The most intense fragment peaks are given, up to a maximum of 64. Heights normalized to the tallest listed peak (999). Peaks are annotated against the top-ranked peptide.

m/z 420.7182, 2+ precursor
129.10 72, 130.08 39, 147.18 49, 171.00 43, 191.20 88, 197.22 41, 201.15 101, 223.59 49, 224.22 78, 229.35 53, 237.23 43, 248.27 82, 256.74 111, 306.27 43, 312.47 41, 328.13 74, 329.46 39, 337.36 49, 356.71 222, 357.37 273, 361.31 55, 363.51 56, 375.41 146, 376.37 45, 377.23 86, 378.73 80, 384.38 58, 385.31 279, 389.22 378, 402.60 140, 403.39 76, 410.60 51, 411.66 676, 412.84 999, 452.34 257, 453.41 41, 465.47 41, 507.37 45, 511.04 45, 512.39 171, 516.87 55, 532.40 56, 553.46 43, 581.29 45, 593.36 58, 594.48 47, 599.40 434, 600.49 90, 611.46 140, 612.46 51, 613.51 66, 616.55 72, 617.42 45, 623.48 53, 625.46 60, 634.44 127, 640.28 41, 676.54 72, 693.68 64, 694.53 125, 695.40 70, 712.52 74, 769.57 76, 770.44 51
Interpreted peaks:
mz,ion
147.18,y(1)+
224.22,b(3)-H2O+
248.27,y(2)+
356.71,y(6)++
361.31,a(4)+
377.23,y(3)-H2O+
385.31,y(7)++
389.22,b(4)+
411.66,prec-H2O++
452.34,y(4)+
453.41,y(4)+ iso1
581.29,y(5)-H2O+
593.36,b(6)+
599.40,y(5)+
600.49,y(5)+ iso1
694.53,b(7)+ or y(6)-H2O+
712.52,y(6)+
769.57,y(7)+
Sequence: AGIM(+15.99)GFTK (99%)
Mods: oxidation on M4; Calculated mass: 839.4211 Da; Mass error: +0.9 ppm; Share of listed intensity explained: 42%; Cleavages seen: 6 of 7; Order not shown by the fragments: G5-F6

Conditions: The study covers Bathymodiolus thermophilus and Bathymodiolus azoricus. The sample: material: gill tissue. Protease used: trypsin. Fragment tolerance: 0.5 m/z.